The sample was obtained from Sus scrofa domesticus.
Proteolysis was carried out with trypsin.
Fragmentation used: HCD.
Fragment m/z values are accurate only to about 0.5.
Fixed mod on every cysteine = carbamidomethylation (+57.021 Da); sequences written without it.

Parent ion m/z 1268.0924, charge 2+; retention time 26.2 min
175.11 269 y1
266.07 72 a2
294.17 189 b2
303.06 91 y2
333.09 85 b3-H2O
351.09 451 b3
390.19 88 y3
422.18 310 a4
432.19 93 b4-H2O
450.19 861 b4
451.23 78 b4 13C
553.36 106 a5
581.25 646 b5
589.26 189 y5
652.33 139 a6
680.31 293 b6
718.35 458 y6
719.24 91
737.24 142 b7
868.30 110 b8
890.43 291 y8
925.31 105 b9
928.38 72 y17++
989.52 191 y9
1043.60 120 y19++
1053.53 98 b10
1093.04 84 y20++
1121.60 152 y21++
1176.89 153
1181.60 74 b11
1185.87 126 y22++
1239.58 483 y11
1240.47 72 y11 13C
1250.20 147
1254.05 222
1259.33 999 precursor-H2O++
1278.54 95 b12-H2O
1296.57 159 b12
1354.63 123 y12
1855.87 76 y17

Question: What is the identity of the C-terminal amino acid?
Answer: Arginine [R].

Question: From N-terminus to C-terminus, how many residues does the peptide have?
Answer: Its length is 23 residues.

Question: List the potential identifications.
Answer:
1. (+27.99)-HQGVMVGMGQKDSYVGDEAQSKR | 0.90

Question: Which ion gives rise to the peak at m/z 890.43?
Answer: The peak at m/z 890.43 is y8: the last 8 residues (GDEAQSKR), charge 1+.